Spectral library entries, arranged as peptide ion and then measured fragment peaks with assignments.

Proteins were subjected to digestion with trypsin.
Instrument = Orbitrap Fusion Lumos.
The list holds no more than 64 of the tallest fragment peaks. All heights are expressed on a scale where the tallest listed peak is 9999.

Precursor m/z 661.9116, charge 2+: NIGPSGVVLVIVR
  1095.690;9999 <y11>
  1038.669;4873 <y10>
  698.493;3562 <y6>
  200.139;3198 <a2>
  941.615;2457 <y9>
  854.580;2315 <y8>
  599.424;1777 <y5>
  910.453;1650
  136.076;1571
  228.134;1379 <b2>
  235.108;1295
  797.562;987 <y7>
  1023.536;887
  486.341;723 <y4>
  839.413;620
  300.156;616
  175.119;532 <y1>
  183.113;518
  846.493;503
  775.455;502
  120.080;479
  1061.587;467
  387.272;454 <y3>
  1077.673;449 <y11-H2O>
  1218.749;399
  370.209;388
  347.229;382
  960.535;379
  234.145;371
  211.108;364 <b2-NH3>
  547.345;362
  242.113;359 <int GPS>
  155.118;338
  129.102;322 <int GV-CO>
  398.204;319
  199.180;315
  263.103;300
  226.119;293
  439.173;287
  147.112;275
  285.156;265 <b3>
  201.123;259
  155.081;253 <int GP>
  341.184;248 <int PSGV>
  127.087;241 <int GP-CO>
  313.188;238
  610.364;237
  1008.617;211
  317.175;210
  141.102;209
  185.092;207 <int PS>
  268.129;205 <b3-NH3>
  693.310;204
  157.097;197 <int GV>
  622.272;195
  652.291;195
  299.135;191 <int GPSG>
  380.194;190
  224.103;188 <int GPS-H2O>
  274.188;187 <y2>
  1020.648;186 <y10-H2O>
  609.882;182
  231.061;179
  538.244;178
Confidence: firm

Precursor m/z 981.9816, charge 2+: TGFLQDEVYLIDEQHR
  1073.534;9999 <y8>
  1416.667;5703 <y11>
  569.277;5571 <y4>
  306.145;5434 <b3>
  1172.600;4440 <y9>
  910.470;4255 <y7>
  797.386;3776 <y6>
  684.302;3491 <y5>
  1544.719;3049 <y12>
  175.119;3042 <y1>
  1299.521;2668
  1301.644;2333 <y10>
  1527.711;1642 <y12-NH3>
  999.487;1584
  440.236;1300 <y3>
  1918.808;1237
  298.140;1050
  1830.759;1039
  227.102;1036
  1283.628;991 <y10-H2O>
  667.278;950 <y5-NH3>
  201.086;914
  336.118;856
  423.213;809 <y3-NH3>
  270.108;803
  1056.503;798 <y8-NH3>
  242.151;791 <int LQ>
  312.177;755 <y2>
  804.296;731
  373.136;702 <int QDE>
  1546.743;695
  1063.452;671
  274.186;648
  427.181;643
  893.420;635
  261.157;624 <int FL>
  938.387;617
  519.220;615
  357.179;603 <int LQD>
  244.092;602 <int QD>
  551.266;600 <y4-H2O>
  726.383;584
  159.076;583 <b2>
  261.123;581
  295.151;580 <y2-NH3>
  240.098;579
  552.254;571 <y4-NH3>
  534.247;564
  399.199;563
  363.186;553
  709.351;551
  510.216;549
  489.207;548
  1510.690;547
  1658.771;536
  1399.640;533 <y11-NH3>
  391.231;532 <a4>
  872.427;530
  822.333;522
  230.114;521
  1299.551;520
  246.126;518
  419.229;517 <b4>
  341.145;514
Confidence: firm